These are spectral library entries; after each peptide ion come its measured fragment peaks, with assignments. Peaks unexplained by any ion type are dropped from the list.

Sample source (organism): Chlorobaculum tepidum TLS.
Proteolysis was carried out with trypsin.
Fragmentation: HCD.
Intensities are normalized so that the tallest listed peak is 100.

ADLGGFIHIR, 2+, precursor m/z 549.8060
187.071 14 b2
286.138 5 DLG internal
288.203 11 y2
400.232 17 y7++
425.262 23 y3
456.776 11 y8++
538.347 24 y4
685.413 10 y5
742.435 30 y6
782.434 8 y7-NH3
799.457 100 y7
912.539 21 y8
Confidence: 99%